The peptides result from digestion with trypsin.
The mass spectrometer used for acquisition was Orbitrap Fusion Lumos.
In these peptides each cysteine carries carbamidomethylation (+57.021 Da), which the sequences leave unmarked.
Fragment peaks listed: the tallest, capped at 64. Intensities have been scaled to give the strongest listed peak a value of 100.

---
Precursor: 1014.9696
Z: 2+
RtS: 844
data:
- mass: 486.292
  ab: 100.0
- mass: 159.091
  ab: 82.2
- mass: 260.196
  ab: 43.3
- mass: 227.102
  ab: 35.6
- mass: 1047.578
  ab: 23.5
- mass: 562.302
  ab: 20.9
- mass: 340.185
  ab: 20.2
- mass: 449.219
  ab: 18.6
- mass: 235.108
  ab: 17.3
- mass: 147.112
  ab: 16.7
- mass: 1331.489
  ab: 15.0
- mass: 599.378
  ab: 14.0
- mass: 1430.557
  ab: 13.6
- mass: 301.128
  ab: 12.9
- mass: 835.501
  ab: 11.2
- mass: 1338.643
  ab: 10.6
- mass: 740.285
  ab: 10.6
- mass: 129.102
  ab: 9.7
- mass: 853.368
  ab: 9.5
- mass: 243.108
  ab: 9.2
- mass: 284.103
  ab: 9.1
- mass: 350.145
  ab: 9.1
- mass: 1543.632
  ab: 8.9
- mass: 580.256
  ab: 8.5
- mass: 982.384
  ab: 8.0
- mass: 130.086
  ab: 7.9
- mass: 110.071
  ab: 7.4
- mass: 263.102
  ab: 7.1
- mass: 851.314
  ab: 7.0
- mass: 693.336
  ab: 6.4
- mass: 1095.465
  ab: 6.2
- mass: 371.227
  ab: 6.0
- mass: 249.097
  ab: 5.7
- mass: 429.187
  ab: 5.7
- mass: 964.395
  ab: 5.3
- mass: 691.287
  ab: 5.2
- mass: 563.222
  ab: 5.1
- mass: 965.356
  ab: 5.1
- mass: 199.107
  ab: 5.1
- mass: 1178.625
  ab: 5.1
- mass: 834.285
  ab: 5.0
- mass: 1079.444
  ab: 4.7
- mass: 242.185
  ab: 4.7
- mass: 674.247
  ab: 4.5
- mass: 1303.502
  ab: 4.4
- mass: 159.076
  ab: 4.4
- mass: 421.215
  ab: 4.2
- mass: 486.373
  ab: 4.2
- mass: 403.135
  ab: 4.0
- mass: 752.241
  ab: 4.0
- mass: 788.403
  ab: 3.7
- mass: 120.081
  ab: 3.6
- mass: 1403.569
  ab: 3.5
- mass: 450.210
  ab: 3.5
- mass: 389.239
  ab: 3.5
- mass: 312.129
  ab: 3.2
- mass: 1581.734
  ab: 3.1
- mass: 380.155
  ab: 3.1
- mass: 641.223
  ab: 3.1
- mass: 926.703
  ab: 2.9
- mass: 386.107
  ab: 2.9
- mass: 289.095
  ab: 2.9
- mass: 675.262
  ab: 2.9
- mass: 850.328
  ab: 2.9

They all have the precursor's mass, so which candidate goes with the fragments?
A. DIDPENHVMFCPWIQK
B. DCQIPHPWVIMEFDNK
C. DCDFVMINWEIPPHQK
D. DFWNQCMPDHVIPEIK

It is D, DFWNQCMPDHVIPEIK.

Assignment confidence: firm, 99%
Peak labels:
Imm-H 110.071
Imm-F 120.081
y1-H2O 129.102
y1-NH3 130.086
y1 147.112
Imm-W 159.091
PE-CO internal 199.107
PE internal 227.102
a2 235.108
y2-H2O 242.185
NQ internal 243.108
y2 260.196
b2 263.102
QC internal 289.095
WN internal 301.128
IPE internal 340.185
PDH internal 350.145
y3-H2O 371.227
y3 389.239
NQC internal 403.135
WNQ internal 429.187
y4 486.292
b4 563.222
y5 599.378
b5-NH3 674.247
b5 691.287
b6-NH3 834.285
y7 835.501
b6 851.314
y9 1047.578
y10 1178.625
a10 1303.502
b10 1331.489
y11 1338.643
b11 1430.557
b12 1543.632